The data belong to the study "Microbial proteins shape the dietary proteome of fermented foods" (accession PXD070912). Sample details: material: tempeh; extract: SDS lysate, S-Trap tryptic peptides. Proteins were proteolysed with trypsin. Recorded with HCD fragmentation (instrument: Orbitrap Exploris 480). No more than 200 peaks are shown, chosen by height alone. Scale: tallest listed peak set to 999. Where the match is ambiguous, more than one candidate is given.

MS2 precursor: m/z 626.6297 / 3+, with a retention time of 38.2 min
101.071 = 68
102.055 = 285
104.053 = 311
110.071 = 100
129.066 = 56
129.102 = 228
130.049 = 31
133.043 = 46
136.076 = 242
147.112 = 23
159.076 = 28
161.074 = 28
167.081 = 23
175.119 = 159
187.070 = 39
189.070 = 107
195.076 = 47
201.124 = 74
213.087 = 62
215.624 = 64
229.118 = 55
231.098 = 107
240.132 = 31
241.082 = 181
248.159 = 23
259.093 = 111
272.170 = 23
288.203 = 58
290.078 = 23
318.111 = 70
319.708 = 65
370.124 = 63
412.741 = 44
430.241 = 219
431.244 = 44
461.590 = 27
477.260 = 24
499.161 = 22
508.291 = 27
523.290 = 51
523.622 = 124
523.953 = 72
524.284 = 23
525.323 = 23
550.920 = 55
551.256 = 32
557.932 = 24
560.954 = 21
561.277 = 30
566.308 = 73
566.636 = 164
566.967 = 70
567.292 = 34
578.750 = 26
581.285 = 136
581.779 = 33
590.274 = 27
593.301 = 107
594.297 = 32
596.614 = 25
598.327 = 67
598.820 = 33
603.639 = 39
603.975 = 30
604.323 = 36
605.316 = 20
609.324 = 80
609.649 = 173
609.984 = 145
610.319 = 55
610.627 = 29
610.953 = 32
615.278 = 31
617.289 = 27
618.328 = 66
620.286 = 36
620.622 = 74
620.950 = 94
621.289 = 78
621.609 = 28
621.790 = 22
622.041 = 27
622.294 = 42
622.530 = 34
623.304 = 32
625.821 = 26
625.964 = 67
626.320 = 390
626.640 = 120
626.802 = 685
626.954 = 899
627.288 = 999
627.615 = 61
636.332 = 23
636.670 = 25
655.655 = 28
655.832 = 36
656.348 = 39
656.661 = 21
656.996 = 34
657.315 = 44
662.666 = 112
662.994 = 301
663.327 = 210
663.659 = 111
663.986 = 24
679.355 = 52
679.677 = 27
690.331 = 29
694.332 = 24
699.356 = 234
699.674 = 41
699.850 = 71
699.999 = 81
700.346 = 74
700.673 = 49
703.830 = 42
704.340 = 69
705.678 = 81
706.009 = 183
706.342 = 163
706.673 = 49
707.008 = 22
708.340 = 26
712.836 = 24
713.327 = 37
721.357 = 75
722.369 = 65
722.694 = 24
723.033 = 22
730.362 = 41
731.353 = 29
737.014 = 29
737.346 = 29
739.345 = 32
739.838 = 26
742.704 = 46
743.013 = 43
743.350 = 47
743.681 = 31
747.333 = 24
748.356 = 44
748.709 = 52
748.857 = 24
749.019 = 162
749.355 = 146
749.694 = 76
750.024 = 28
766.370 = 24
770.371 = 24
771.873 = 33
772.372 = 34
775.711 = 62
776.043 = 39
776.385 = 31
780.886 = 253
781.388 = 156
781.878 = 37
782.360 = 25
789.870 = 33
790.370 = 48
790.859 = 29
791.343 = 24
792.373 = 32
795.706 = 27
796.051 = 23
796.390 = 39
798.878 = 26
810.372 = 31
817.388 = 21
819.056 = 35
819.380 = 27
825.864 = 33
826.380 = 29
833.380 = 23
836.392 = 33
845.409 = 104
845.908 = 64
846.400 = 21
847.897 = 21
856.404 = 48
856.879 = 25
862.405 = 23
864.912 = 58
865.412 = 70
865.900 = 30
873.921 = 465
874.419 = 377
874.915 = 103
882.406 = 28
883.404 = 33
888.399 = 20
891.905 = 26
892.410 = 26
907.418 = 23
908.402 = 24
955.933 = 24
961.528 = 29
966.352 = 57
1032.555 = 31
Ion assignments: 147.112 = y(1) +K, 248.159 = y(2) +T, 598.327 = y(10)^2, 699.356 = y(12)^2 +SD, 780.886 = y(13)^2 +Y, 845.409 = y(14)^2 +E, 873.921 = y(15)^2 +G, 189.070 = b(2) +MG, 318.111 = b(3) +E, 129.102 = y(1)-18, 864.912 = y(15)-18^2, 865.412 = y(15)-17^2, 161.074 = a(2), 620.622 = precursor-18^3, 620.950 = precursor-17^3, 101.071 = Imm-Q, 102.055 = Imm-E, 104.053 = Imm-M, 136.076 = Imm-Y, 621.289 = precursor-17^3 isotope, 781.388 = y(13)^2 isotope, 845.908 = y(14)^2 isotope, 874.419 = y(15)^2 isotope, 874.915 = y(15)^2 2nd isotope
Peptide call: MGEYSDYATQKARETK, probability 90%
Mods: none; Formula: C79H124N22O29S; Matched intensity: 23%; Bond coverage: 7 of 15; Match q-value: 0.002; Precursor neutral mass: 1876.867 Da; Order not fixed by the main ion series: S5-D6, Y7-E14